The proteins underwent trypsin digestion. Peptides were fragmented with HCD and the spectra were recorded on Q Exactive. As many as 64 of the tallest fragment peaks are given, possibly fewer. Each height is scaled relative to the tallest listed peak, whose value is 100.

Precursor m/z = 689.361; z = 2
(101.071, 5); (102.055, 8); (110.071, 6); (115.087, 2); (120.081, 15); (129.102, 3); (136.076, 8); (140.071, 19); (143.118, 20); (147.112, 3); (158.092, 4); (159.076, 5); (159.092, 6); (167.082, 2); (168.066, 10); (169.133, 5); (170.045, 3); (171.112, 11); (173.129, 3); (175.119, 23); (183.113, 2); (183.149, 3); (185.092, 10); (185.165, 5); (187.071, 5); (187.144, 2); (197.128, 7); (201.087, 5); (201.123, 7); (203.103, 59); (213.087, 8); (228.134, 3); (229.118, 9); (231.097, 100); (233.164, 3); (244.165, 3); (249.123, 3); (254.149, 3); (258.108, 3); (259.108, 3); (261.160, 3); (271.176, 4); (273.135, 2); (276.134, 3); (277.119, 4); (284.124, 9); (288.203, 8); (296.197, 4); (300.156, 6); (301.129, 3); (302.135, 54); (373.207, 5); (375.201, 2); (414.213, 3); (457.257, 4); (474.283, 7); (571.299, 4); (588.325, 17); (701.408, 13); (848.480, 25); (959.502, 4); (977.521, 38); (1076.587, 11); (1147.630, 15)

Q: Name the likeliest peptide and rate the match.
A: TEAVEFLNWLR
Reliability: 0.99
Competing matches: nothing close

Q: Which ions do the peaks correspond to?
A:
mz,ion
102.055,immonium E
120.081,immonium F
143.118,internal AV-CO
158.092,y1-NH3
159.092,immonium W
171.112,internal AV
175.119,y1
201.087,internal EA
201.123,internal VE-CO
203.103,a2
213.087,b2-H2O
228.134,internal LN
229.118,internal VE
231.097,b2
233.164,internal FL-CO
249.123,internal EF-CO
259.108,internal EF-H2O
261.160,internal FL
271.176,y2-NH3
273.135,internal NW-CO
277.119,internal EF
284.124,b3-H2O
288.203,y2
300.156,internal EAV
301.129,internal NW
302.135,b3
375.201,internal FLN
414.213,internal LNW
457.257,y3-NH3
474.283,y3
571.299,y4-NH3
588.325,y4
701.408,y5
848.480,y6
959.502,y7-H2O
977.521,y7
1076.587,y8
1147.630,y9